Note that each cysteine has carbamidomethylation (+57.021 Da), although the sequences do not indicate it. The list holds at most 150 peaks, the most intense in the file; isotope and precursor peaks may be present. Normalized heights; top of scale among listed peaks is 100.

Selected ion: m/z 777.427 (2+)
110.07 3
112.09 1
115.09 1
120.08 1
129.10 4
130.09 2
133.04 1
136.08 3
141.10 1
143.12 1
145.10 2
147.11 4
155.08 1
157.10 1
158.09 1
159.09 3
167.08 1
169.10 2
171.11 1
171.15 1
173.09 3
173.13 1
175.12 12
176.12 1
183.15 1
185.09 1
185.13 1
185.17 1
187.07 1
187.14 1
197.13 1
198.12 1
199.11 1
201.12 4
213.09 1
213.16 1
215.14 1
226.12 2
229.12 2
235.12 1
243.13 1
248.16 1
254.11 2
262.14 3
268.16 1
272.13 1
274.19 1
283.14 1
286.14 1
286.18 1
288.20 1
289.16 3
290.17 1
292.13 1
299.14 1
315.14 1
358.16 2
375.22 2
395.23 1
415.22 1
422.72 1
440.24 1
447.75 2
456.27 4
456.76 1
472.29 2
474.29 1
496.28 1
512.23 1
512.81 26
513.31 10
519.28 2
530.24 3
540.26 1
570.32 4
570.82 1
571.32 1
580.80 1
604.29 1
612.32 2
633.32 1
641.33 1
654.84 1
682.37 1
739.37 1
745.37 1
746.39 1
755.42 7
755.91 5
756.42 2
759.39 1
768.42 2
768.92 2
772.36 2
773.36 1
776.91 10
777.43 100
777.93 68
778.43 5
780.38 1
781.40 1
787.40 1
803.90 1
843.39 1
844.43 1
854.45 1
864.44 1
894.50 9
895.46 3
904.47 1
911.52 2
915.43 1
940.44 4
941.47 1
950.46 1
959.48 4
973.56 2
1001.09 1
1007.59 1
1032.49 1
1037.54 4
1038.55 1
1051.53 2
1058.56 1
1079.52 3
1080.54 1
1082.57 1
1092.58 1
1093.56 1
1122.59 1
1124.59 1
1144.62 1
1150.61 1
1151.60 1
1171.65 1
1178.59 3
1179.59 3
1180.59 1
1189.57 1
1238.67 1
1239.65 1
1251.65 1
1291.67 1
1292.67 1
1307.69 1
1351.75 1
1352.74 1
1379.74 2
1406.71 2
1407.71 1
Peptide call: TALEDIPWRPTVR
Conf.: very high, 99%
Other candidates: n/a
Mods: none
Elemental formula: C70H112N20O20
Theoretical neutral mass: 1552.8362 Da
Explained intensity: 67%
Bond coverage: 8 of 12
Protein match: Uncharacterized protein (FRAAL0371, Q0RTQ1)
Species: Frankia alni
Marked peaks: 175.12 is y(1) +R | 274.19 is y(2) +V | 472.29 is y(4) +PT | 911.52 is y(7) +PWR | 456.27 is y(7)++ | 512.81 is y(8)++ +I | 570.32 is y(9)++ +D | 173.09 is b(2) +TA | 286.18 is b(3) +L | 415.22 is b(4) +E | 530.24 is b(5) +D | 1082.57 is b(9) | 1379.74 is b(12) +PTV | 158.09 is y(1)-NH3 | 894.50 is y(7)-NH3 | 447.75 is y(7)-NH3++ | 1007.59 is y(8)-NH3 | 1122.59 is y(9)-NH3 | 1251.65 is y(10)-NH3 | 682.37 is y(11)-H2O++ | 155.08 is b(2)-H2O | 268.16 is b(3)-H2O | 512.23 is b(5)-H2O | 145.10 is a(2) | 768.42 is precursor-H2O++ | 777.43 is precursor++ | 171.11 is internal-PT-CO | 173.13 is internal-TV-CO | 185.13 is internal-AL | 199.11 is internal-PT | 201.12 is internal-TV | 215.14 is internal-LE-CO | 229.12 is internal-DI | 243.13 is internal-LE | 358.16 is internal-LED | 440.24 is internal-PWR | 112.09 is immonium R-NH3 | 159.09 is immonium W | 176.12 is y(1) isotope | 456.76 is y(7)++ isotope | 513.31 is y(8)++ isotope | 570.82 is y(9)++ isotope | 768.92 is precursor-H2O++ isotope | 777.93 is precursor++ isotope | 778.43 is precursor++ 2nd isotope

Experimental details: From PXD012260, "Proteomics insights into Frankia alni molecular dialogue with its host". The analysed material came from Frankia alni ACN14a. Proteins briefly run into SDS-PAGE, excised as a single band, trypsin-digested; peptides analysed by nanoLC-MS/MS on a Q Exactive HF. Protease used: trypsin.